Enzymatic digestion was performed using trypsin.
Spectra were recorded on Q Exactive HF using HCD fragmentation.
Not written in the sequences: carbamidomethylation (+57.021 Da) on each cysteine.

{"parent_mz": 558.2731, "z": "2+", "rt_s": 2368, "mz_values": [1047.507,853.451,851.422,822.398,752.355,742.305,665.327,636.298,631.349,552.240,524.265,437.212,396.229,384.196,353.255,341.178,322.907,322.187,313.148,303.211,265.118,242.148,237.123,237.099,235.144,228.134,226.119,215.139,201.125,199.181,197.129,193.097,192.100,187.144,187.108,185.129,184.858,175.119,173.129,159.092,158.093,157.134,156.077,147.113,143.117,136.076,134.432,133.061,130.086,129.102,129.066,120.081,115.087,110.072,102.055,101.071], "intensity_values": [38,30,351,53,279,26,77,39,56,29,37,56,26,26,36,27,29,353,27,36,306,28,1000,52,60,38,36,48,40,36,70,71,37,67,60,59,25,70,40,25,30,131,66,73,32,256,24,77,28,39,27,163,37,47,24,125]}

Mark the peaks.
120.08: immonium F, 136.08: immonium Y, 158.09: y1-NH3, 173.13: internal SL-CO, 175.12: y1, 187.11: internal VS, 201.13: internal SL, 237.12: a2, 265.12: b2, 322.19: y2, 437.21: y3, 552.24: y4, 665.33: y5, 752.36: y6, 851.42: y7

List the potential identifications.
- TYVSLDDFR [confident]